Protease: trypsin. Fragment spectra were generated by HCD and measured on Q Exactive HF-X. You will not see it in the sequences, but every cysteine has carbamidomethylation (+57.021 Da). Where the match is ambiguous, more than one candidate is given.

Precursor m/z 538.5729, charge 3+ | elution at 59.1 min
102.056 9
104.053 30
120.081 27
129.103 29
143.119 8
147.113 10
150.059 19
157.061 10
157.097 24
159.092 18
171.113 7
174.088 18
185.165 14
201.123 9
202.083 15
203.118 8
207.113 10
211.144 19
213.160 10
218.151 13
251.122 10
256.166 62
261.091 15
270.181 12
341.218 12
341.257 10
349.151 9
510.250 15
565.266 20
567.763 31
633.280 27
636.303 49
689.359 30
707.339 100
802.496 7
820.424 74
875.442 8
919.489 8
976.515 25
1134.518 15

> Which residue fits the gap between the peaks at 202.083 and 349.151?
Gap of 147.068 observed, consistent with residue mass 147.068 for phenylalanine (F).

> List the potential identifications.
NSFMN[Deamidated]GSWGAEERK
Probability correct: 0.99

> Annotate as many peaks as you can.
y1 (147.113); y6 (689.359); y7 (875.442); y9(2+) (510.250); y10 (1134.518); y10(2+) (567.763); y11(2+) (633.280); b2 (202.083); b3 (349.151); y1-H2O (129.103); a2 (174.088); immonium E (102.056); immonium M (104.053); immonium F (120.081); immonium W (159.092)

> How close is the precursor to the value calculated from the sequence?
The m/z calculates to 538.5719, so the error is +1.8 ppm.